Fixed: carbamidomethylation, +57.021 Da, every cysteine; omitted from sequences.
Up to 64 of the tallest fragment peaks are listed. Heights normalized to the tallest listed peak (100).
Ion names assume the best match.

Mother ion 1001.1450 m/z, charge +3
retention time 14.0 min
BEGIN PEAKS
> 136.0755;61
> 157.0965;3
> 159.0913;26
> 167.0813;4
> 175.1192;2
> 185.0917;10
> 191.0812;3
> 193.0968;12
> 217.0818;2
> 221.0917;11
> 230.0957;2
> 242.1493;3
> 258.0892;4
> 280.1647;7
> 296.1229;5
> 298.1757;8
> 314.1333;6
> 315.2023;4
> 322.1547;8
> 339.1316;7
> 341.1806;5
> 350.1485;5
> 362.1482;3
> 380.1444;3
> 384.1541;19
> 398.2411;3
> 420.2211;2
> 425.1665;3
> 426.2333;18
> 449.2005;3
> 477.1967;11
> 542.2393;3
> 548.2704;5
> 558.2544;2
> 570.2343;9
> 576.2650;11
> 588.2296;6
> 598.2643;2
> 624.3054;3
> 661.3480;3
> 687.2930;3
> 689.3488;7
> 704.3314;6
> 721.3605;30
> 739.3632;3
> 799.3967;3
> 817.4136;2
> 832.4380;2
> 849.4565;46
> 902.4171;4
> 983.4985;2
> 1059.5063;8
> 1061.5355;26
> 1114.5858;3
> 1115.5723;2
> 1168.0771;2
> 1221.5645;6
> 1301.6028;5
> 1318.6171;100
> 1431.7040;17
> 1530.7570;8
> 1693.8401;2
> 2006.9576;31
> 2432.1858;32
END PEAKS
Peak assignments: 136.0755: Imm-Y; 157.0965: int PS-CO; 159.0913: Imm-W; 167.0813: int PS-H2O; 175.1192: y1; 185.0917: int PS; 193.0968: a2; 217.0818: int SE; 221.0917: b2; 230.0957: int PC-CO; 242.1493: int IQ; 258.0892: int PC; 280.1647: int PSI-H2O; 296.1229: int PSE-H2O; 298.1757: int PSI; 314.1333: int PSE; 322.1547: int YW-CO; 341.1806: int PDK; 350.1485: int YW; 380.1444: int SEY; 384.1541: b3; 420.2211: y4; 426.2333: int PSIQ; 477.1967: int PSEY; 542.2393: a4; 570.2343: b4; 576.2650: int PSEYV; 598.2643: int PCPDK; 624.3054: y6; 689.3488: int PSEYVL; 704.3314: y7-NH3; 721.3605: y7; 849.4565: y8; 1059.5063: y19-NH3 2+; 1061.5355: y10; 1168.0771: y21 2+; 1221.5645: y11; 1301.6028: y12-NH3; 1318.6171: y12; 1431.7040: y13; 1530.7570: y14; 1693.8401: y15; 2006.9576: y18; 2432.1858: y22
Top hit: GYYWPSIQPSEYVLPCPDKPGFSASR
Reliability: 99%
Alternative assignments: none
PTMs: only the fixed ones
Molecular formula: C139H197N33O40S
Calculated mass: 3000.4116 Da
Precursor mass error: +0.5 ppm
Explained intensity: 90%
Bonds covered: 16 of 25
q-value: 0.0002
Neutral mass: 3000.413 Da
Residues the ladder does not order: G1-Y2, S6-Q8, P9-E11, P17-D18, G21-F22, S23-S25

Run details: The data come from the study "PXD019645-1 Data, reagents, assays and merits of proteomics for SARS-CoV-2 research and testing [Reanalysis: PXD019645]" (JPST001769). Digestion protease: trypsin. Mass spectrometer: Orbitrap Fusion Lumos.